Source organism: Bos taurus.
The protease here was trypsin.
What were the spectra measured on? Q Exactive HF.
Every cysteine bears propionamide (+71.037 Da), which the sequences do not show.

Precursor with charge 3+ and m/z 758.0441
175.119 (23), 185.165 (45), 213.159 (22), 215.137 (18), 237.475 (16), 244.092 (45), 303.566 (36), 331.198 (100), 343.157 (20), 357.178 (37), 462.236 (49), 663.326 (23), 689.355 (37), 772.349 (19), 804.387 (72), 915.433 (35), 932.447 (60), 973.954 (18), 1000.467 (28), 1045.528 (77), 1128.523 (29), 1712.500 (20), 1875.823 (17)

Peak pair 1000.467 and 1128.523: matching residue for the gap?
The distance between the peaks is 128.056, which fits the residue mass of glutamine (Q), 128.059.

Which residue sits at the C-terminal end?
Lysine, written K.

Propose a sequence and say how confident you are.
VLENNSDLDQVLQDVQMPSK (near certain, 99%)

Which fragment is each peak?
| m/z | ion |
|---|---|
| 331.198 | y3 |
| 462.236 | y4 |
| 689.355 | y6 |
| 804.387 | y7 |
| 932.447 | y8 |
| 1045.528 | y9 |
| 213.159 | b2 |
| 772.349 | b7 |
| 1000.467 | b9 |
| 1128.523 | b10 |
| 915.433 | y8-NH3 |
| 185.165 | a2 |
| 244.092 | int EN |
| 357.178 | int LEN |

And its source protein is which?
Dipeptidyl peptidase 4 (DPP4, P81425), residues 492 to 511.

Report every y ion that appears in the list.
y3, y4, y6, y7, y8 and y9.